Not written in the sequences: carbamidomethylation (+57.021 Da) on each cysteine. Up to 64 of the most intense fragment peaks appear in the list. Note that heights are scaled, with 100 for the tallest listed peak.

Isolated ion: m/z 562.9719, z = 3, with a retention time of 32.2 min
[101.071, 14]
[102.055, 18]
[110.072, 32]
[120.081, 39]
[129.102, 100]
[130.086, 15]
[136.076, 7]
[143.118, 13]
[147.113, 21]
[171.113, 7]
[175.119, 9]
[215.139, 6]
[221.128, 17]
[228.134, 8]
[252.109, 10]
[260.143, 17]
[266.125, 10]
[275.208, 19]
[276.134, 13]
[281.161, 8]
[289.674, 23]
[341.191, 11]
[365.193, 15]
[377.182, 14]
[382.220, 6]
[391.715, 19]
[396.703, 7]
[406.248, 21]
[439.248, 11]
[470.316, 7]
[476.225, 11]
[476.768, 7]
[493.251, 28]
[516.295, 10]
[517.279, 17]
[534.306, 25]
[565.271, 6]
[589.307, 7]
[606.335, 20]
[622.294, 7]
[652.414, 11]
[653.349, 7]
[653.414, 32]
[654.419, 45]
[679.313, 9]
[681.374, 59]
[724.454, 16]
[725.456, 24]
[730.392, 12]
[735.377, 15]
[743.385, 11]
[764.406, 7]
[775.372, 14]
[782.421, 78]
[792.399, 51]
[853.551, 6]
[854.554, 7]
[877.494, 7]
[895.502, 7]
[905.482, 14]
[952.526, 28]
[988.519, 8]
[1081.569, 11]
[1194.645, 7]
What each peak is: {"147.113": "y1+", "275.208": "y2+", "406.248": "y3+", "534.306": "y4+", "681.374": "y5+", "341.191": "y5++", "782.421": "y6+", "391.715": "y6++", "895.502": "y7+", "952.526": "y8+", "476.768": "y8++", "1081.569": "y9+", "1194.645": "y10+", "730.392": "y12++", "228.134": "b2+", "365.193": "b3+", "493.251": "b4+", "606.335": "b5+", "735.377": "b6+", "792.399": "b7+", "396.703": "b7++", "905.482": "b8+", "129.102": "y1-H2O+", "130.086": "y1-NH3+", "516.295": "y4-H2O+", "517.279": "y4-NH3+", "764.406": "y6-H2O+", "877.494": "y7-H2O+", "439.248": "y7-H2O++", "653.349": "y11-NH3++", "476.225": "b4-NH3+", "589.307": "b5-NH3+", "775.372": "b7-NH3+", "988.519": "b9-H2O+", "143.118": "int. GL-CO", "171.113": "int. GL", "215.139": "int. LT", "252.109": "int. NH", "260.143": "int. MK", "266.125": "int. HQ", "276.134": "int. FQ", "377.182": "int. TFQ", "101.071": "immonium Q", "102.055": "immonium E", "110.072": "immonium H", "120.081": "immonium F"}
Top hit: LNHQLEGLTFQMKK, 99%
Theoretical neutral mass: 1685.8923 Da | Precursor error: +0.9 ppm | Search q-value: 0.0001 | Species: Homo sapiens | Residues the ladder does not order: L1-N2

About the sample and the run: The analysed material came from Homo sapiens. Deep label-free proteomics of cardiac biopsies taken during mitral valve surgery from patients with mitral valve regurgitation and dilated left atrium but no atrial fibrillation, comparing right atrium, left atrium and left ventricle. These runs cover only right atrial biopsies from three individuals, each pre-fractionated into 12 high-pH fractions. Sample details: material: right atrium biopsy; clinical group: mitral valve regurgitation; fraction: 5. The proteins underwent trypsin digestion. Spectra were acquired by HCD fragmentation; the instrument was Q Exactive.